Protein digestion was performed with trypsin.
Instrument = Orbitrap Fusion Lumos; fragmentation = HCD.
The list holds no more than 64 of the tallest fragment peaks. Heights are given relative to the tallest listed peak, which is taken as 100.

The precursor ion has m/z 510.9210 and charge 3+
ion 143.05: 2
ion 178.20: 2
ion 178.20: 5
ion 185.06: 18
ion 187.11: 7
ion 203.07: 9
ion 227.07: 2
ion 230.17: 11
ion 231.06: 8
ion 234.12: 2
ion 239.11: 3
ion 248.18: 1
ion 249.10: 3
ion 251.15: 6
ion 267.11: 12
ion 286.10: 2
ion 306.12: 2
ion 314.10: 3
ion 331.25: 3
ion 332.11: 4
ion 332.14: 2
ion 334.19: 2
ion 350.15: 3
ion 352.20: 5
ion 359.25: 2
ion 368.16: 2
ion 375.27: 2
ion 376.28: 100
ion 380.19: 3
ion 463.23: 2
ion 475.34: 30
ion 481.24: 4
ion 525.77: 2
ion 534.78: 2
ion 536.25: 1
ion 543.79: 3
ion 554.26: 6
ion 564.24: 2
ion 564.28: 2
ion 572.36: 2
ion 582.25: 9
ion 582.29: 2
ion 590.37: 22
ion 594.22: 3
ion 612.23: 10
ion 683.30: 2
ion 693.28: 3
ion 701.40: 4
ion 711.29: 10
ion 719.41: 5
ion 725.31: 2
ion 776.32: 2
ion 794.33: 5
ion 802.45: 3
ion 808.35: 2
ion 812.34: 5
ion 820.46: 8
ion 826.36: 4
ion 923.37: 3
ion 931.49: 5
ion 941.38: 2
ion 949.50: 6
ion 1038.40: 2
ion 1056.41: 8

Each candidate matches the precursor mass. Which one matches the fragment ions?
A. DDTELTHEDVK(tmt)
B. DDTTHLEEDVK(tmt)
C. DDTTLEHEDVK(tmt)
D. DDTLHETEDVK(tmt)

The answer is D, DDTLHETEDVK(tmt).

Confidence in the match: very strong, 99%
Assignments: y1 (376.28) | y2 (475.34) | y3 (590.37) | int HE (267.11) | cleaved tag (230.17) | b6 (711.29) | b5 (582.25) | a2 (203.07) | b9 (1056.41) | b2 (231.06) | y5 (820.46) | a5 (554.26) | y6 (949.50) | int LH (251.15) | b7-H2O (794.33) | int TLH (352.20) | y4 (719.41) | y6-H2O (931.49) | b7 (812.34) | int TLHE (481.24) | b3 (332.11) | y4-H2O (701.40) | b3-H2O (314.10) | int HE-H2O (249.10) | int HE-CO (239.11) | int HET-H2O (350.15) | int LHE (380.19) | b6-H2O (693.28) | b8-H2O (923.37) | y7 2+ (543.79) | y5-H2O (802.45) | b8 (941.38) | b9-H2O (1038.40) | int HET (368.16) | y7-H2O 2+ (534.78) | b5-H2O (564.24) | y3-H2O (572.36) | a6 (683.30) | y1-NH3 (359.25) | int TLH-H2O (334.19)